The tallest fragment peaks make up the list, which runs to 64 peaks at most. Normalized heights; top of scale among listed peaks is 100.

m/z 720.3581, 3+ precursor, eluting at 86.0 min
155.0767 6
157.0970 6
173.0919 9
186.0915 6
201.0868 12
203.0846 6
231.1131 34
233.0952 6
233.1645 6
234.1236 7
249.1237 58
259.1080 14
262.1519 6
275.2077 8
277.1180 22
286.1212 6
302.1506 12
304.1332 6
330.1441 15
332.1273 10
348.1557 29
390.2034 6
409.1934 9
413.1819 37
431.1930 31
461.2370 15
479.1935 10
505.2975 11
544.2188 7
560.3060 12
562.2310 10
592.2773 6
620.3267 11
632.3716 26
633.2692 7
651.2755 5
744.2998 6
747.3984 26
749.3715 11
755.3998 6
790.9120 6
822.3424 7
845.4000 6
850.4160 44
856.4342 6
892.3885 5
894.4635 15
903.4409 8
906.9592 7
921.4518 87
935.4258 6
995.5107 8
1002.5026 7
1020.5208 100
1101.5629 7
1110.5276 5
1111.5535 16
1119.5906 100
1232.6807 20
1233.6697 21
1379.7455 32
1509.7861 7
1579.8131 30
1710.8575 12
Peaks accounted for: 275.21 is y2, 505.30 is y4, 620.33 is y5, 749.37 is y6, 850.42 is y7, 921.45 is y8, 1020.52 is y9, 1119.59 is y10, 560.31 is y10 2+, 1232.68 is y11, 1379.75 is y12, 1579.81 is y14, 1710.86 is y15, 277.12 is b2, 348.16 is b3, 651.28 is b6, 302.15 is y5-NH3 2+, 903.44 is y8-H2O, 1002.50 is y9-H2O, 259.11 is b2-H2O, 330.14 is b3-H2O, 431.19 is b4-H2O, 562.23 is b5-H2O, 633.27 is b6-H2O, 249.12 is a2, 173.09 is int(AT), 201.09 is int(AE), 203.08 is int(MA), 233.10 is int(TM), 286.12 is int(ATM-H2O), 304.13 is int(ATM), 332.13 is int(MAE), 390.20 is int(EFI), 461.24 is int(AEFI), 479.19 is int(MAEF)
First choice: EFATMAEFIVVATEDTEKK (99%)
Formula: C96H151N21O33S
Monoisotopic mass: 2158.0504 Da
Matched intensity: 71%
Cleavages seen: 15 of 18
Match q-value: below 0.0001
From protein: Vacuolar protein sorting/targeting protein 10 (SMACR_04327, A0A8S9A505)
Location: 924-942
Precursor neutral mass: 2158.052 Da
Likely also present: NFVM[+15.9949]QDALLDTFDGTLVSR [z=3] - 262.15 is y2, 632.37 is y6, 747.40 is y7, 822.34 is b7, 894.46 is y8, 935.43 is b8, 995.51 is y9

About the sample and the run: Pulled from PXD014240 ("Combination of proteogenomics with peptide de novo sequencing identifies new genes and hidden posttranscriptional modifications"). The biological source of the sample is Sordaria macrospora. Sample conditions: strain: R19027 (wild type); genotype: wild type; genome: PRJNA391581; material: mycelium; time: 7 days; medium: BMM liquid medium; method: trypsin digestion, pH 8. Cleaved with trypsin.